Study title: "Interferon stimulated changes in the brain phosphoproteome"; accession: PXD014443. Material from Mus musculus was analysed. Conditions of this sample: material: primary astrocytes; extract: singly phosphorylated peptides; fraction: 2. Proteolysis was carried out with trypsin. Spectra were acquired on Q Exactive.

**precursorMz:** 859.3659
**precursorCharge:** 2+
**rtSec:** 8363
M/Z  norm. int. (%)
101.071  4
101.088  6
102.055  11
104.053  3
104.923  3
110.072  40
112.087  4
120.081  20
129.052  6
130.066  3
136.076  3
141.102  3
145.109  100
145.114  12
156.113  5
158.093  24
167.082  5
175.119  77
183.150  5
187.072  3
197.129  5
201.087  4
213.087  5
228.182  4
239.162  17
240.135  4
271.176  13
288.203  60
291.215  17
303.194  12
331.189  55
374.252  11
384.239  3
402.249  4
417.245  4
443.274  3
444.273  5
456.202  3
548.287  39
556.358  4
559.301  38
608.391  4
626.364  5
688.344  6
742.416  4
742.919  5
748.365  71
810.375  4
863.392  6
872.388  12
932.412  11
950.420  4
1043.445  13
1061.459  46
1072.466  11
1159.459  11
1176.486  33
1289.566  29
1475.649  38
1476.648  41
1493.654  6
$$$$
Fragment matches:
| m/z | ion |
|---|---|
| 175.119 | y1 +R |
| 288.203 | y2 +L |
| 417.245 | y3 +E |
| 548.287 | y4 +M |
| 748.365 | y6 +AE |
| 863.392 | y7 +D |
| 331.189 | b1 +(itraq4)-W |
| 444.273 | b2 +L |
| 559.301 | b3 +D |
| 688.344 | b4 +E |
| 158.093 | y1-17 |
| 271.176 | y2-17 |
| 932.412 | y8-98 |
| 1061.459 | y9-98 |
| 1176.486 | y10-98 |
| 1289.566 | y11-98 |
| 872.388 | b6-98 |
| 1072.466 | b8-98 |
| 303.194 | a1 |
| 810.375 | precursor-98^2 |
| 187.072 | internal DA |
| 201.087 | internal AE |
| 102.055 | immonium E |
| 104.053 | immonium M |
| 112.087 | immonium R-17 |
| 145.109 | cleaved tag |
Likeliest peptide: (itraq4)-WLDES(ph)DAEMELR - high, 99%
Modifications: an iTRAQ 4-plex tag on the N-terminus and phosphorylation on S5
Chemical formula: C67[13C]3H109N17[15N]O28PS
Precursor mass error: -0.9 ppm
Explained intensity: 68%
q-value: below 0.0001
Observed mass: 1716.717 Da
Residues the ladder does not order: A7-E8